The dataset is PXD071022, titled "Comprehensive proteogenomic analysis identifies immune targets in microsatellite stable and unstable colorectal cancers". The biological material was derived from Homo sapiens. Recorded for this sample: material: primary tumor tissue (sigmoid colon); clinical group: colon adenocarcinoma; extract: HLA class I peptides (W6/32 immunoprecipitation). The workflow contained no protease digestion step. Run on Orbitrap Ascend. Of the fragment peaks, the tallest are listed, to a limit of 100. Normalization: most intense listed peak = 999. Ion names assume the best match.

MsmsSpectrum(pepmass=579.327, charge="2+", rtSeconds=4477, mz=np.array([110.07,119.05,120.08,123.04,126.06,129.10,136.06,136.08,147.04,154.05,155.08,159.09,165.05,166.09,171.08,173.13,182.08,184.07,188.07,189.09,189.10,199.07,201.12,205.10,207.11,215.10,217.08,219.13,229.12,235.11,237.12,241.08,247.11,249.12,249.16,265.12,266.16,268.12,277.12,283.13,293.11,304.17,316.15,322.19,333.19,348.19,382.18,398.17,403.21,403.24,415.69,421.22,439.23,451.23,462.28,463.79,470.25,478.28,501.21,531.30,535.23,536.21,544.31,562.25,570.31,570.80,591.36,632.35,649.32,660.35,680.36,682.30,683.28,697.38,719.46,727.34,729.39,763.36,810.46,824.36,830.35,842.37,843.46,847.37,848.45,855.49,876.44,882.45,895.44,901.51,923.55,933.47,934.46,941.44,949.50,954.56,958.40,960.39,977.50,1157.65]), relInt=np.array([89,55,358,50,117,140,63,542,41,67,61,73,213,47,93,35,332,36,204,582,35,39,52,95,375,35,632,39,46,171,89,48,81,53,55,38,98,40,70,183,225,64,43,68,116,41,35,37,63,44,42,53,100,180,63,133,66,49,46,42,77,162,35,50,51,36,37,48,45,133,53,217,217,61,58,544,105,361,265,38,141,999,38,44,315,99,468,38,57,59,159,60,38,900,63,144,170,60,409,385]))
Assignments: 205.10 y1, 333.19 y2, 470.25 y3, 697.38 y5, 810.46 y6, 923.55 y7, 462.28 y7^2+, 235.11 b2, 348.19 b3, 680.36 y5-NH3, 207.11 a2, 1157.65 p, 110.07 H immonium, 136.08 Y immonium, 159.09 W immonium
Best match: AYLIQVHKW
Estimated probability: 99%
PTMs: none
Molecular formula: C57H84N14O12
Calculated monoisotopic mass: 1156.6393 Da
Protein: Phosphatidylglycerophosphatase and protein-tyrosine phosphatase 1 (PTPMT1, Q8WUK0)
Location: 145-153
Organism: Homo sapiens
Precursor neutral mass: 1156.639 Da
Stretches of unproven order: A1-Y2, Q5-V6
Looks chimeric with: SEVDFEERF, charge 2, m/z 579.26; its peaks: 166.09 y1, 217.08 b2, 316.15 b3, 322.19 y2, 451.23 y3, 727.34 y5, 842.37 y6, 941.44 y7